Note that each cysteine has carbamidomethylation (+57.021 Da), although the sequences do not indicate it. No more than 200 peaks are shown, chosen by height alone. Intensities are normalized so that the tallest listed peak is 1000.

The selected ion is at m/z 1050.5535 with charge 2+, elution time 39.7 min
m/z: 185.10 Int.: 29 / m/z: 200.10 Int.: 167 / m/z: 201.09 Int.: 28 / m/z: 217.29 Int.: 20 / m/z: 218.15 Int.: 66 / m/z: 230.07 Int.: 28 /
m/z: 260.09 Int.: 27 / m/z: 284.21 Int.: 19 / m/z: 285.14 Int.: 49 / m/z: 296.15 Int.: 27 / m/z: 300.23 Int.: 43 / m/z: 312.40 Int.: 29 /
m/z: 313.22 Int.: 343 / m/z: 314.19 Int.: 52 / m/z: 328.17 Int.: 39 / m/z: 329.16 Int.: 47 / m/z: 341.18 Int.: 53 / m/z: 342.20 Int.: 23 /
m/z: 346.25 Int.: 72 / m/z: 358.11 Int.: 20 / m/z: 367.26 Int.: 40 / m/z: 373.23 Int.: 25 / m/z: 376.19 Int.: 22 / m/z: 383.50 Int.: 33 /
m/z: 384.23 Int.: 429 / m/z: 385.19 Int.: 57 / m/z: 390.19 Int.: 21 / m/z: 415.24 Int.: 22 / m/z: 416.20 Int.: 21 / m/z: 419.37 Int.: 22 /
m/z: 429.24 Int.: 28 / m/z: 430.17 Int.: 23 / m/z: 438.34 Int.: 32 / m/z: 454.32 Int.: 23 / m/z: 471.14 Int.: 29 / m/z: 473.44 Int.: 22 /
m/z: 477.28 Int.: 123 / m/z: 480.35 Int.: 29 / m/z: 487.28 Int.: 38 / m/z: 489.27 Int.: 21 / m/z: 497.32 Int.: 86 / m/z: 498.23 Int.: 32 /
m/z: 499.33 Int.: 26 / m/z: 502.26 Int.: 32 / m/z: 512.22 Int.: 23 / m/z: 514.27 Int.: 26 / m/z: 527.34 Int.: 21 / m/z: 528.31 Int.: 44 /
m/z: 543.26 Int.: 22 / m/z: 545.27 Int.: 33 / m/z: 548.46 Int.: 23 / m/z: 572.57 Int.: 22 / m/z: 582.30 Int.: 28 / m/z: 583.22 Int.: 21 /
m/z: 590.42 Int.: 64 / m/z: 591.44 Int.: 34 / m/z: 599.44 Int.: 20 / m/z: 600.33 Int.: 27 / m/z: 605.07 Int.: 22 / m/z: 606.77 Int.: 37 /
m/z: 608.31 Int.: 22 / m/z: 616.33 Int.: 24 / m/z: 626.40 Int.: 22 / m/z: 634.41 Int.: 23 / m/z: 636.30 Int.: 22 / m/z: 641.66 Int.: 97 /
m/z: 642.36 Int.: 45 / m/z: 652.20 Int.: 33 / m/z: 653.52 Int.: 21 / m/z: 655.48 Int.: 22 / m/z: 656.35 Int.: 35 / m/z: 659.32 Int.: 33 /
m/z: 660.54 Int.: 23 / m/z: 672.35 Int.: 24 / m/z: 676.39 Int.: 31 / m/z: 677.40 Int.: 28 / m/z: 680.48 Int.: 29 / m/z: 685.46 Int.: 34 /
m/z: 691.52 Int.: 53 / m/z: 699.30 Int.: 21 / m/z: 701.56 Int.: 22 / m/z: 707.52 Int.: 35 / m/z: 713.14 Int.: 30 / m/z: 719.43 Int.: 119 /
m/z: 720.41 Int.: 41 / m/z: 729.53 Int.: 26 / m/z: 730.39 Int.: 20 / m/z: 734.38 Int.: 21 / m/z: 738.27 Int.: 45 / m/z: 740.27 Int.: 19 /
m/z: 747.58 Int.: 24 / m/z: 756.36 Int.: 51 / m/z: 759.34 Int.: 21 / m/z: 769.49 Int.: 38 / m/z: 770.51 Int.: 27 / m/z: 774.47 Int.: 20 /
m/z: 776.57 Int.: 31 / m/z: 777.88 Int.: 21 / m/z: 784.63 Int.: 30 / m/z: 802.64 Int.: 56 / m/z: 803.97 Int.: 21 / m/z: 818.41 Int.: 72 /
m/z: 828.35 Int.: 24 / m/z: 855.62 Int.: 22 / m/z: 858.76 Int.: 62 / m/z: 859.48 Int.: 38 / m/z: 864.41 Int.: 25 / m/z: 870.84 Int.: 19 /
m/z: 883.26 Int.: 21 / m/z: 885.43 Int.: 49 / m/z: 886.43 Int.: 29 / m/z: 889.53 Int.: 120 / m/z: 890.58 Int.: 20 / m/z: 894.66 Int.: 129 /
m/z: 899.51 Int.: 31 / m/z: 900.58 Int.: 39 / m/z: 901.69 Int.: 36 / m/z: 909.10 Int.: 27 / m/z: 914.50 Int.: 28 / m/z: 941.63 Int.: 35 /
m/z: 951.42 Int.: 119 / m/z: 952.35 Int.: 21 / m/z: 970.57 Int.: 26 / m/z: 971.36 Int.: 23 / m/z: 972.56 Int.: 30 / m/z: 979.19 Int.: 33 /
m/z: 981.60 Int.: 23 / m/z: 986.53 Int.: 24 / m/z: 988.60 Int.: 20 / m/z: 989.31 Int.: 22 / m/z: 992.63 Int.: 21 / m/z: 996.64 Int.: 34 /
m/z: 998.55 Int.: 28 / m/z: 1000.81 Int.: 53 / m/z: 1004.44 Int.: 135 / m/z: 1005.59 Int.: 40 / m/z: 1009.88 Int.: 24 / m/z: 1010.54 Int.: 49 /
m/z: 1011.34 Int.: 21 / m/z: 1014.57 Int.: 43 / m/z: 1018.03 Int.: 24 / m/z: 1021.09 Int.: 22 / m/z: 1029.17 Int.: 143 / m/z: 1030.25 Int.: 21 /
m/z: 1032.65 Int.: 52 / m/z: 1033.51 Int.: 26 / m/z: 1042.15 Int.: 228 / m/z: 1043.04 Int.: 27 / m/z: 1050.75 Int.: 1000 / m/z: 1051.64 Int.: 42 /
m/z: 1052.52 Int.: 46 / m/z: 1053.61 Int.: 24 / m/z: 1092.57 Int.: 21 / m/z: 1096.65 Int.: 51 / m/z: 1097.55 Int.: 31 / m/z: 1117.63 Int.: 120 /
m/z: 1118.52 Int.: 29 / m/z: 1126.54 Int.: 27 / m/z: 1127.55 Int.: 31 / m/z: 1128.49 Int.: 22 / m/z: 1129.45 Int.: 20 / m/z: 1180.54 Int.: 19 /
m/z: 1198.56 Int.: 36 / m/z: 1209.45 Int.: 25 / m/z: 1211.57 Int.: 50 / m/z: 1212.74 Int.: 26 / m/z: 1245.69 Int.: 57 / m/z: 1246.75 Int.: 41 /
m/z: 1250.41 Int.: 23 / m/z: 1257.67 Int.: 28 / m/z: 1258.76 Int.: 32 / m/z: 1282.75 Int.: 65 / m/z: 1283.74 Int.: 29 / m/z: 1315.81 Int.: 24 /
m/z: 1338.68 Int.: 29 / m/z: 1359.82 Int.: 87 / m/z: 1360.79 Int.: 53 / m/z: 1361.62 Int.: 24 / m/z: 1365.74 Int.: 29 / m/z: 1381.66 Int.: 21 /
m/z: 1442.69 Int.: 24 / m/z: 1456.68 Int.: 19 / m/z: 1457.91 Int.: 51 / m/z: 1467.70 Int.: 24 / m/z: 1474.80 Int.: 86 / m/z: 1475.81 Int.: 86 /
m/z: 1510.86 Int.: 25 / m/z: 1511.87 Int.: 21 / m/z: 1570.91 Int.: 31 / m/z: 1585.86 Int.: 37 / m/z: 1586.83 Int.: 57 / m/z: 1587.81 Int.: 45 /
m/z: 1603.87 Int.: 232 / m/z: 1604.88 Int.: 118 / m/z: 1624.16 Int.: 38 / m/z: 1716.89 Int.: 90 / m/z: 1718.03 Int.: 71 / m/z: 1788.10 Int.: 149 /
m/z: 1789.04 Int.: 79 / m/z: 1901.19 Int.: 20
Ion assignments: 218.15 -> y2, 346.25 -> y3, 477.28 -> y4, 590.42 -> y5, 719.43 -> y6, 818.41 -> y7, 889.53 -> y8, 1004.44 -> y9, 1117.63 -> y10, 1245.69 -> y11, 1359.82 -> y12, 1474.80 -> y13, 1603.87 -> y14, 802.64 -> y14++, 1716.89 -> y15, 1788.10 -> y16, 894.66 -> y16++, 1000.81 -> y18++, 200.10 -> b2, 313.22 -> b3, 384.23 -> b4, 497.32 -> b5, 626.40 -> b6, 1096.65 -> b10, 1211.57 -> b11, 1282.75 -> b12, 691.52 -> b13++, 1510.86 -> b14, 328.17 -> y3-H2O, 329.16 -> y3-NH3, 986.53 -> y9-H2O, 1585.86 -> y14-H2O, 1586.83 -> y14-NH3, 367.26 -> b4-NH3, 608.31 -> b6-H2O, 285.14 -> a3, 385.19 -> b4 isotope, 498.23 -> b5 isotope, 720.41 -> y6 isotope, 890.58 -> y8 isotope, 1005.59 -> y9 isotope, 1097.55 -> b10 isotope, 1118.52 -> y10 isotope, 1212.74 -> b11 isotope, 1246.75 -> y11 isotope, 1283.74 -> b12 isotope, 1360.79 -> y12 isotope, 1475.81 -> y13 isotope, 1511.87 -> b14 isotope, 1587.81 -> y14-NH3 isotope, 1604.88 -> y14 isotope, 1718.03 -> y15 isotope, 1789.04 -> y16 isotope
Candidates, best first: {"[+43.0058]-GVIAIEDNKLDAVELMQAK": "85%"}
Mods: carbamylation on the N-terminus; Calculated monoisotopic mass: 2099.0933 Da; Error: -0.4 ppm; Bonds covered: 17 of 18; Neutral mass: 2099.092 Da; Residues the ladder does not order: A18-K19

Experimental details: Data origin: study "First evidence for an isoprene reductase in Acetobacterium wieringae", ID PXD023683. Sample conditions: organism: enrichment culture (Acetobacterium wieringae and Comamonas sp.); material: cells; medium: H2/bicarbonate minimal medium; treatment: isoprene; time: 10 days. Protease: trypsin. Note that the data were acquired on Orbitrap Fusion Lumos with HCD fragmentation. Fragments were measured at unit resolution, so match them within 0.5 m/z.